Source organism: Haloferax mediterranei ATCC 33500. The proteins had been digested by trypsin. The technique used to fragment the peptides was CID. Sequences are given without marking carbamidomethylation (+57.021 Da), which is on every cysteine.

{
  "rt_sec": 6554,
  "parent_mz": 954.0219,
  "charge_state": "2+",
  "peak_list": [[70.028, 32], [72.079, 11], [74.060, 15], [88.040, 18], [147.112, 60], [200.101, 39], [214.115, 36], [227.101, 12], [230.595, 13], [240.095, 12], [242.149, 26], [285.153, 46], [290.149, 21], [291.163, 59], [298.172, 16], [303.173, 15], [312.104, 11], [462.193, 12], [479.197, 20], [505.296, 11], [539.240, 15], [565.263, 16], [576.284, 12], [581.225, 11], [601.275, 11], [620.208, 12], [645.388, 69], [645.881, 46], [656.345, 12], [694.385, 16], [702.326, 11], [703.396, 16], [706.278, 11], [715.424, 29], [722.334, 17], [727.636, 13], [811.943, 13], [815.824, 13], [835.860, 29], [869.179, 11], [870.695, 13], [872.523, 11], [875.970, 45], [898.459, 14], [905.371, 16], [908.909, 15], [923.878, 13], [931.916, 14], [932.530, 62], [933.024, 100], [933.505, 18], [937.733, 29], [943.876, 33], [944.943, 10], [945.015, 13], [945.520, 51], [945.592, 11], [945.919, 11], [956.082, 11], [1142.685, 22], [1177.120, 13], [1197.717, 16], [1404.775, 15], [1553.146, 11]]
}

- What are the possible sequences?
  [+43.0058]-IGAAFDFGTLRPILTSGK, probability 90%

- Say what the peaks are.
    74.06 immonium T
  88.04 immonium D
  147.11 y(1)
  200.10 int. GAA
  214.12 b(2)
  285.15 b(3)
  290.15 int. AAF
  291.16 y(3)
  505.30 y(5)
  645.39 y(12)(2+)
  694.39 y(13)-17(2+)
  715.42 y(7)
  811.94 y(15)(2+)
  875.97 y(17)(2+)
  945.02 parent-18(2+)
  945.52 parent-17(2+)
  1142.69 y(11)
  1404.78 y(13)

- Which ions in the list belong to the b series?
  b2 and b3.

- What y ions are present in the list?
  y1, y3, y5, y7, y11, y12, y13, y15 and y17.

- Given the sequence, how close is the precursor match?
  Calculated m/z: 954.0229; error: -1.0 ppm.

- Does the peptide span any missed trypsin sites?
  Count: 0.